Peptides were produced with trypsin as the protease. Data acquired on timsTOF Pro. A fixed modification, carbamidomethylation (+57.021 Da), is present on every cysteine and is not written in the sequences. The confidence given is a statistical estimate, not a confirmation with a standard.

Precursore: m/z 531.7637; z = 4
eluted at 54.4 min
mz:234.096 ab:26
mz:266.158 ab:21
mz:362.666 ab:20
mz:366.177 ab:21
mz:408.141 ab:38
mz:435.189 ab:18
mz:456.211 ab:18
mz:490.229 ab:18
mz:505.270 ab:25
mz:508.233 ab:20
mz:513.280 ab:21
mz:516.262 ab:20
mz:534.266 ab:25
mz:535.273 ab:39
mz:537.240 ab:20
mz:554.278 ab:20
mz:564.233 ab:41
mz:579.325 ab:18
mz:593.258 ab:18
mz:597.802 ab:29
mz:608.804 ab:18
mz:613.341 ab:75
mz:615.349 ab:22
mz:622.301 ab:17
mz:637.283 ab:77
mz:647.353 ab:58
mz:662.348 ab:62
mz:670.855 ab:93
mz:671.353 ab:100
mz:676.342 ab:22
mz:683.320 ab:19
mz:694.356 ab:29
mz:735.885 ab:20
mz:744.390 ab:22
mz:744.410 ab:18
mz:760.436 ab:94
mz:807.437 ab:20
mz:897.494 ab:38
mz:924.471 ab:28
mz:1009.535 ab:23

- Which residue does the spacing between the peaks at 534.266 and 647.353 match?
  A gap of 113.087 fits leucine or isoleucine (L/I), residue mass 113.084.

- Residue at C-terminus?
  Lysine [K].

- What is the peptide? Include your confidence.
  1. TKDYEFDSIQHLISYHK	confident, 99%

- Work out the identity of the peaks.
  internal DYE at 408.141, b4-H2O at 490.229, b4 at 508.233, y8 2+ at 513.280, y4-H2O at 516.262, y4 at 534.266, y10 2+ at 613.341, b5 at 637.283, y5 at 647.353, y11-NH3 2+ at 662.348, y11 2+ at 670.855, y11 2+ isotope at 671.353, y12-NH3 2+ at 735.885, y12 2+ at 744.390, y6 at 760.436, y7 at 897.494

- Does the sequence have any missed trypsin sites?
  n = 1; after K2.

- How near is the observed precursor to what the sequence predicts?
  With a calculated m/z of 531.7654, the error comes to -3.1 ppm.